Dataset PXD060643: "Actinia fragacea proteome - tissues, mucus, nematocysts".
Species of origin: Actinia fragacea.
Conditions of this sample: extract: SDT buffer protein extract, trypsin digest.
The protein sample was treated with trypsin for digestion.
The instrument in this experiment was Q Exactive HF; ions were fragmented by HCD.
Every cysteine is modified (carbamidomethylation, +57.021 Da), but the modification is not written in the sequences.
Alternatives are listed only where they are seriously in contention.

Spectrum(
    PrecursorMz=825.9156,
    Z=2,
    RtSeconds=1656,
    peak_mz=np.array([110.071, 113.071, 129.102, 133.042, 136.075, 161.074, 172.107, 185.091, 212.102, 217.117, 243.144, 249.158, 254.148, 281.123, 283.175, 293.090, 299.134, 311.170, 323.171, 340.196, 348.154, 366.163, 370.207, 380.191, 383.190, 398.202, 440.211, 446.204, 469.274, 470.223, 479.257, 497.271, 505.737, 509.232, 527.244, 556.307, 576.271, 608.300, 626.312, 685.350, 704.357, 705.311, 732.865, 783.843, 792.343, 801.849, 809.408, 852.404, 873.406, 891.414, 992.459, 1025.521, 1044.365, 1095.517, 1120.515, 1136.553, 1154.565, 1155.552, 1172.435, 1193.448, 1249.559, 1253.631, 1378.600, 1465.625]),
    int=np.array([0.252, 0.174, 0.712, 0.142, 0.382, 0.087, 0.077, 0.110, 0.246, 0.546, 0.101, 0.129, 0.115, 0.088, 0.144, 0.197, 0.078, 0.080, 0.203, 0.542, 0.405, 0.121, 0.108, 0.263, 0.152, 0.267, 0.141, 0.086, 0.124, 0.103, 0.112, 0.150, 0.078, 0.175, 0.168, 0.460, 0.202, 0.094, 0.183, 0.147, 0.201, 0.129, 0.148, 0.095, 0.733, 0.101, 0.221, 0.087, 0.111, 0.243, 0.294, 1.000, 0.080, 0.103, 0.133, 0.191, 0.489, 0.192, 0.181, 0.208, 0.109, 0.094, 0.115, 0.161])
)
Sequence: VSGPGVEPSGVEPNKPT (almost certain)
Mods: none | Error: -5.7 ppm | Share of listed intensity explained: 47% | Cleavages seen: 8 of 16 | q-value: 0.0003 | Protein: Filamin-A-like (LOC116305872, A0A6P8IWE9) | Residues: 943-959 | Precursor neutral mass: 1649.817 Da | Residues whose order the peaks leave open: V1-S2, P4-G5, P8-V11, P13-K15, P16-T17
Peaks accounted for: y2 (217.117), y5 (556.307), y6 (685.350), y10 (1025.521), y11 (1154.565), y12 (1253.631), y14(2+) (704.357), y15(2+) (732.865), b5 (398.202), b6 (497.271), b7 (626.312), y11-H2O (1136.553), b4-H2O (323.171), b5-H2O (380.191), b6-H2O (479.257), b7-H2O (608.300), a5 (370.207), a6 (469.274), internal GPG (212.102), internal PGV (254.148), internal SGPG (299.134), internal GPGV (311.170), internal PNK (340.196), internal PGVE (383.190), internal VEPN (440.211), internal PSGVE (470.223)